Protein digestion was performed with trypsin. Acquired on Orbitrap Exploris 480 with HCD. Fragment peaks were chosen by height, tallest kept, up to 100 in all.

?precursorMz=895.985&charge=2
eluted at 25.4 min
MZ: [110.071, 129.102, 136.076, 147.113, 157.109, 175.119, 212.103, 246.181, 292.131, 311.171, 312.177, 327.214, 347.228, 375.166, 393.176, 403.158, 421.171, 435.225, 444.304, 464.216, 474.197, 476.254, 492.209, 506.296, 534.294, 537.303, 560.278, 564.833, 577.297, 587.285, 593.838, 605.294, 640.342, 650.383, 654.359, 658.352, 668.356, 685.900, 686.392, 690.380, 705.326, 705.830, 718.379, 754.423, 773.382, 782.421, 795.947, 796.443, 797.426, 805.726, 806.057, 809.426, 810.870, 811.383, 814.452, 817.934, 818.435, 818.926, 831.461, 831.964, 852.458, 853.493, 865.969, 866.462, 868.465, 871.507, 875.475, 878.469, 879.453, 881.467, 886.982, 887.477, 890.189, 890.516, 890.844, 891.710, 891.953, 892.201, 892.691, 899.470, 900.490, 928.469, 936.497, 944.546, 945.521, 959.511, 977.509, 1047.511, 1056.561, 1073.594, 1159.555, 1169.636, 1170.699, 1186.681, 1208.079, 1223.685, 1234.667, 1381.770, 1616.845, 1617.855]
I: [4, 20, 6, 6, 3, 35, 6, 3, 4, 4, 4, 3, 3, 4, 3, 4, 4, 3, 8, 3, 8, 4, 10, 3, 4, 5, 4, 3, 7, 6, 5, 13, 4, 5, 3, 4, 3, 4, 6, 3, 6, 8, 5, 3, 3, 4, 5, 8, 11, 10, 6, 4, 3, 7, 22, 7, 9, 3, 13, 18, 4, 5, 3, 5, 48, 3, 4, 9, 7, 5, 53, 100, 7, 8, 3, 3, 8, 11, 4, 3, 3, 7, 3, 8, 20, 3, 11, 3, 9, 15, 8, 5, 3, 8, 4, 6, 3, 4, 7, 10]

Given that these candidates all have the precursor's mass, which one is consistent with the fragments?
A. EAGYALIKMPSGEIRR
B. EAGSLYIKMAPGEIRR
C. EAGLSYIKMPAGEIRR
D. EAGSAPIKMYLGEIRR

A (EAGYALIKMPSGEIRR).

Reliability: 99%
Peak identities:
m/z 175.119: y1
m/z 444.304: y3
m/z 814.452: y7
m/z 1073.594: y9
m/z 537.303: y9^2
m/z 1186.681: y10
m/z 593.838: y10^2
m/z 650.383: y11^2
m/z 685.900: y12^2
m/z 795.947: y14^2
m/z 831.461: y15^2
m/z 421.171: b4
m/z 492.209: b5
m/z 605.294: b6
m/z 718.379: b7
m/z 977.509: b9
m/z 1616.845: b15
m/z 157.109: y1-18
m/z 796.443: y7-18
m/z 797.426: y7-17
m/z 928.469: y8-17
m/z 1169.636: y10-17
m/z 403.158: b4-18
m/z 474.197: b5-18
m/z 587.285: b6-18
m/z 959.511: b9-18
m/z 1056.561: b10-18
m/z 393.176: a4
m/z 464.216: a5
m/z 577.297: a6
m/z 690.380: a7
m/z 886.982: p-18^2
m/z 887.477: p-17^2
m/z 292.131: internal AGY
m/z 640.342: internal PSGEIR
m/z 136.076: immonium Y
m/z 831.964: y15^2 M+1
m/z 1617.855: b15 M+1